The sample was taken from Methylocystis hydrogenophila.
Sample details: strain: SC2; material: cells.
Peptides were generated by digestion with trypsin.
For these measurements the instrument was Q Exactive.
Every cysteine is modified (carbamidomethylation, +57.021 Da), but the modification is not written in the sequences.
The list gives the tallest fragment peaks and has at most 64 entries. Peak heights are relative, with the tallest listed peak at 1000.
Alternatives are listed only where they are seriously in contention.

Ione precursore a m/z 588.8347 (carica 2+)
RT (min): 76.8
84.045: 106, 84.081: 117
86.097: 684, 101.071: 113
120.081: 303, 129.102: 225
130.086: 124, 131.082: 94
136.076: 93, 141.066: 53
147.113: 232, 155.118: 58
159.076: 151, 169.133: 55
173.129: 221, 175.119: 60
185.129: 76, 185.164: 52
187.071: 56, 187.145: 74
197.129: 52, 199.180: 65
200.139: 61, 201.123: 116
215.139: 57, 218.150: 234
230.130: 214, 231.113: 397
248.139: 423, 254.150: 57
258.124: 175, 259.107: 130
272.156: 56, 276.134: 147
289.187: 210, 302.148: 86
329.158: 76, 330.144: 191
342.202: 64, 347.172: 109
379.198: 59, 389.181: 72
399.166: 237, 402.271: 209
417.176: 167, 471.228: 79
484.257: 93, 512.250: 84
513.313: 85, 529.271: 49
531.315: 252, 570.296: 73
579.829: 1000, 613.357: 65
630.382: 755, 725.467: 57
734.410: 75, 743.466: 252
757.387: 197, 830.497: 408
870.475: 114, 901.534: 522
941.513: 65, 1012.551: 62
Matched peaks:
ion	m/z
prec-H2O++	579.829
y6+	630.382
imm L/I	86.097
y9+	901.534
a2+	248.139
y8+	830.497
imm F	120.081
y5+	531.315
y7+	743.466
y2+	218.150
y1+	147.113
y1-H2O+	129.102
y3+	289.187
y4+	402.271
b7-H2O+	757.387
b3-NH3+	330.144
b2-H2O+	258.124
b4-NH3+	417.176
internal AS	159.076
b2+	276.134
b2-NH3+	259.107
y1-NH3+	130.086
imm K-NH3	84.081
y2-NH3+	201.123
b8-H2O+	870.475
a1+	101.071
b3+	347.172
imm E-H2O	84.045
internal AS-CO	131.082
b3-H2O+	329.158
internal LA	185.129
b9-H2O+	941.513
y6-NH3+	613.357
internal IVE	342.202
b10-H2O+	1012.551
y2-H2O+	200.139
internal AS-H2O	141.066
Proposed peptide: QFASIVELAAK
Confidence: almost certain, 99%
Next best: none close
Modified residues: none
Chemical formula: C54H89N13O16
Theoretical neutral mass: 1175.6550 Da
Error: -0.2 ppm
Order not shown by the fragments: Q1-F2